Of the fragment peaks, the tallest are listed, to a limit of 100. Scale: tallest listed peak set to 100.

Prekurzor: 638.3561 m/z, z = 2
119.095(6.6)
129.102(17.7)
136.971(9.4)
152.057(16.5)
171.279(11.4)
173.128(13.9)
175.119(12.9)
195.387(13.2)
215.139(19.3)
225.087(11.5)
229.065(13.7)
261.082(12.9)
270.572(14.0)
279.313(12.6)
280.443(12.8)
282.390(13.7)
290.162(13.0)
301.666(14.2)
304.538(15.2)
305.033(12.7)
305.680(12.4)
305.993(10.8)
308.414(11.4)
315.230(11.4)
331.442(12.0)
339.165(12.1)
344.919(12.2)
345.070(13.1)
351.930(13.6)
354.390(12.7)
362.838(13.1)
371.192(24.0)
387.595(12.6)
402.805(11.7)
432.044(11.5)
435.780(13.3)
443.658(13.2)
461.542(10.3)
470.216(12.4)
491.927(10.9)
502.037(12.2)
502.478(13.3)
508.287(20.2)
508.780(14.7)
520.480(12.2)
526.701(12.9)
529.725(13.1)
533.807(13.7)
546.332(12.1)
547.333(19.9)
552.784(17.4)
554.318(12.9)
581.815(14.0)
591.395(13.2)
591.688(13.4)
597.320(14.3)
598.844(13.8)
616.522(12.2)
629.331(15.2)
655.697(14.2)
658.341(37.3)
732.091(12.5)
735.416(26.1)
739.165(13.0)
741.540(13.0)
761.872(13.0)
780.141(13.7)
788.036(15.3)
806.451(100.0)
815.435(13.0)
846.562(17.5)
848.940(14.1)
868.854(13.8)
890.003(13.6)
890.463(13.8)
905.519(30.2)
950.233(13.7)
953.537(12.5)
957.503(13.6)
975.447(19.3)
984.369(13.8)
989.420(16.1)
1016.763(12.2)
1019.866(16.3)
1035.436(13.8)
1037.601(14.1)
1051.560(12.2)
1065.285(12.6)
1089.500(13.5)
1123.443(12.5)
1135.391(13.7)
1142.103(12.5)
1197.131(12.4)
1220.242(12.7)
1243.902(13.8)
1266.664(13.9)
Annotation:
175.12  y(1)
215.14  a(2)
371.19  b(3)
508.29  y(9)-H2O^2
508.78  y(9)-NH3^2
547.33  y(4)
581.82  y(10)^2
735.42  y(6)
806.45  y(7)
905.52  y(8)
Top hit: LEQVASTPFKR
Probability: 99%
Modifications: none | Chemical formula: C57H94N16O17 | Theoretical neutral mass: 1274.6983 Da | Precursor mass error: -0.5 ppm | Intensity explained: 20% | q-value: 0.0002 | From protein: asparagine--tRNA ligase (CHLRE_03g193800v5, A0A2K3DYJ4) | Organism: Chlamydomonas reinhardtii | Precursor neutral mass: 1274.698 Da | Order not shown by the fragments: E2-Q3, S6-T7, P8-K10

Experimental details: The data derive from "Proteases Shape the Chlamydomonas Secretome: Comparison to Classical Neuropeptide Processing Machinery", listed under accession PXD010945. Species of origin: Chlamydomonas reinhardtii. The sample: material: soluble secretome of mating gametes; extract: SDS-PAGE gel slice, tryptic digest. For digestion, trypsin was used. Measurements were performed with Orbitrap Fusion as the instrument.